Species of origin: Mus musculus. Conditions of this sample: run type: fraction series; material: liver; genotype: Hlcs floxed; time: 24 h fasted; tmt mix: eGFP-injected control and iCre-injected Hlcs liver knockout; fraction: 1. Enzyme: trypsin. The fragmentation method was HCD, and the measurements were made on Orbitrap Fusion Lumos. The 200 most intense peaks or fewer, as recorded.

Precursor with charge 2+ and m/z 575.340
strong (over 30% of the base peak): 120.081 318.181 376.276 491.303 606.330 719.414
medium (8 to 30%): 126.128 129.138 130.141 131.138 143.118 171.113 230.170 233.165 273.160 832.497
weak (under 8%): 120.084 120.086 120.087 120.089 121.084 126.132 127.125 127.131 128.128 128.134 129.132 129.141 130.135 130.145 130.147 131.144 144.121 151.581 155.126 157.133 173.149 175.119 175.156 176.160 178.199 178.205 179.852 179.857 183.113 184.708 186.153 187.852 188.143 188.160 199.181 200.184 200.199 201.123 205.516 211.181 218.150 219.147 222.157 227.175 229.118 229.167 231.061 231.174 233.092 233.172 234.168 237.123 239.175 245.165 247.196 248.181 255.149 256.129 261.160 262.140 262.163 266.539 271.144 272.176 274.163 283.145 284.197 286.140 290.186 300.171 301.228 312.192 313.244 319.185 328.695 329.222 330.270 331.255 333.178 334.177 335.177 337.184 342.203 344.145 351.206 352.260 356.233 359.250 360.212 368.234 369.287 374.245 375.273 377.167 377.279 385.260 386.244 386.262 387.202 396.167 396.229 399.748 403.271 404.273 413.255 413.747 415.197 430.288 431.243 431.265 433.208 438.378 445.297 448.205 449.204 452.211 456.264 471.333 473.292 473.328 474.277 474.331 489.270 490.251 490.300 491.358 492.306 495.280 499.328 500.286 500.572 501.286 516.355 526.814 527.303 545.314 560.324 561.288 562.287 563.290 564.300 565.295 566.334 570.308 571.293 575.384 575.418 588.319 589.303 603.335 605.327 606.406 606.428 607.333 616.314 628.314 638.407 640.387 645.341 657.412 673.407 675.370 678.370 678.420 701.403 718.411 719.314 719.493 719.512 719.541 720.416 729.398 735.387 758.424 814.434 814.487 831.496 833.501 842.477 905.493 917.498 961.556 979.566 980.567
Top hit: GLFIIDDK[+229.1629]
Confidence: confident
Runners-up: n/a
Molecular formula: C51[13C]4H89N10[15N]O15; Calculated mass: 1148.6644 Da; Intensity explained: 88%; Order not fixed by the main ion series: G1-L2
Ion assignments:
| m/z | ion |
|---|---|
| 120.081 | imm. F |
| 126.128 | reporter ion |
| 126.132 | reporter ion |
| 127.125 | reporter ion |
| 127.131 | reporter ion |
| 128.128 | reporter ion |
| 128.134 | reporter ion |
| 129.132 | reporter ion |
| 129.138 | reporter ion |
| 129.141 | reporter ion |
| 130.135 | reporter ion |
| 130.141 | reporter ion |
| 130.145 | reporter ion |
| 130.147 | reporter ion |
| 131.138 | reporter ion |
| 131.144 | reporter ion |
| 143.118 | a2 |
| 144.121 | a2+i |
| 171.113 | b2 |
| 199.181 | internal-II-CO |
| 200.184 | internal-II-CO+i |
| 201.123 | internal-ID-CO |
| 227.175 | internal-II |
| 229.118 | internal-ID |
| 230.170 | whole tag |
| 231.061 | internal-DD |
| 231.174 | whole tag+i |
| 233.165 | internal-LF-CO |
| 234.168 | internal-LF-CO+i |
| 261.160 | internal-LF |
| 262.163 | internal-LF+i |
| 290.186 | a3 |
| 300.171 | b3-H2O |
| 318.181 | b3 |
| 319.185 | b3+i |
| 342.203 | internal-IID |
| 344.145 | internal-IDD |
| 351.206 | y4-H2O^2 |
| 359.250 | y1-NH3 |
| 360.212 | y4^2 |
| 374.245 | internal-LFI |
| 376.276 | y1 |
| 377.279 | y1+i |
| 403.271 | a4 |
| 404.273 | a4+i |
| 413.255 | b4-H2O |
| 431.265 | b4 |
| 473.292 | y2-H2O |
| 474.277 | y2-NH3 |
| 489.270 | internal-FIID |
| 491.303 | y2 |
| 492.306 | y2+i |
| 566.334 | precursor-H2O^2 |
| 588.319 | y3-H2O |
| 589.303 | y3-NH3 |
| 606.330 | y3 |
| 607.333 | y3+i |
| 701.403 | y4-H2O |
| 719.414 | y4 |
| 814.487 | y5-H2O |
| 832.497 | y5 |
| 833.501 | y5+i |
| 961.556 | y6-H2O |
| 979.566 | y6 |
| 980.567 | y6+i |